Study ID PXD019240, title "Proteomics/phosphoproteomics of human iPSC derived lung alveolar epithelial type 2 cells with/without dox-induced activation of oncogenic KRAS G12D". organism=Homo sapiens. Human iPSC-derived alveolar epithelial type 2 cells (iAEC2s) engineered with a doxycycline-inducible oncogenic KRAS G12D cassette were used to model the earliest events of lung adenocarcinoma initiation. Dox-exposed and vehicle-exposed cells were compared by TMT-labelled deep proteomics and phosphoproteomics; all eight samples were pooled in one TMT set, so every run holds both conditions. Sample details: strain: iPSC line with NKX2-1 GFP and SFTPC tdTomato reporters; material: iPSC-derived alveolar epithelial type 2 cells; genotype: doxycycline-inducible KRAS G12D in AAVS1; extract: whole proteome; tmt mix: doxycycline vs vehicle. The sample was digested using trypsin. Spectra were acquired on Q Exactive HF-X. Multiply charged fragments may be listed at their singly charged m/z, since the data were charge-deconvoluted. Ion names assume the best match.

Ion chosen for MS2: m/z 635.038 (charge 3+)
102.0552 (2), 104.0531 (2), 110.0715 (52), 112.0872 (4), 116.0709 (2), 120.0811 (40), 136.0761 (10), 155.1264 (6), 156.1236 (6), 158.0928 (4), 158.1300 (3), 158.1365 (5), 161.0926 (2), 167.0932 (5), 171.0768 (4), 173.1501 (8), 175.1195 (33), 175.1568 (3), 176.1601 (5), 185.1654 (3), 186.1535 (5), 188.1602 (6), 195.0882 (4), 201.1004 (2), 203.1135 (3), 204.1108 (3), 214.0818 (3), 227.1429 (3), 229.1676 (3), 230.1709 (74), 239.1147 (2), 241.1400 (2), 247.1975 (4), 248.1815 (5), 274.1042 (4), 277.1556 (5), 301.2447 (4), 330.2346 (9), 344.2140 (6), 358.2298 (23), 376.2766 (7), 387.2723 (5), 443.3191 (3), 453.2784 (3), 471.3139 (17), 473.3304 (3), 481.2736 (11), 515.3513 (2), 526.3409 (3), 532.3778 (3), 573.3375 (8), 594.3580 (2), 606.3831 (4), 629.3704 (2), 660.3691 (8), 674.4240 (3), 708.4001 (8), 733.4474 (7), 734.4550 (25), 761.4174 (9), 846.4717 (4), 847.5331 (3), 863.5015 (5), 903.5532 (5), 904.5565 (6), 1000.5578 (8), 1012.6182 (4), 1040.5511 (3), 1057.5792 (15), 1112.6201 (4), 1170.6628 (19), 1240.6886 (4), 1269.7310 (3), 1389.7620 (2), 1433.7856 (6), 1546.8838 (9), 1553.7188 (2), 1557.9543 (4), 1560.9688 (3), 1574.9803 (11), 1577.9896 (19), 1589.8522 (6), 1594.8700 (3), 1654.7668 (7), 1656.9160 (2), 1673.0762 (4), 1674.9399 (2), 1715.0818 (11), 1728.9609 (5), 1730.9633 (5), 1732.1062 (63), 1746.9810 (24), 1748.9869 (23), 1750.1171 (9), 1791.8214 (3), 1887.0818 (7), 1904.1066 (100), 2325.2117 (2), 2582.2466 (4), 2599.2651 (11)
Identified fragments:
175.1195 → y1
532.3778 → y2
734.4550 → y4
863.5015 → y5
1000.5578 → y6
1057.5792 → y7
1170.6628 → y8
1269.7310 → y9
358.2298 → b1
471.3139 → b2
733.4474 → b4
903.5532 → b6
1240.6886 → b9
158.0928 → y1-NH3
515.3513 → y2-NH3
846.4717 → y5-NH3
1040.5511 → y7-NH3
330.2346 → a1
443.3191 → a2
606.3831 → a3
102.0552 → immonium E
104.0531 → immonium M
110.0715 → immonium H
112.0872 → immonium R-NH3
136.0761 → immonium Y
230.1709 → cleaved tag
Rank 1: [TMT6plex]-QLYVLGHEAMK[TMT6plex]R
Confidence: 99%
Modified residues: a TMT 6/10/11-plex tag on the N-terminus and a TMT 6/10/11-plex tag on K11
Formula: C80[13C]8H145N21[15N]2O21S
Theoretical neutral mass: 1902.0915 Da
Cleavages seen: 11 of 11
Protein match: Ubiquitin-like modifier-activating enzyme 1 (UBA1, P22314)
Residues: 58-69
Protein's organism: Homo sapiens
Precursor neutral mass: 1902.092 Da
Order not fixed by the main ion series: none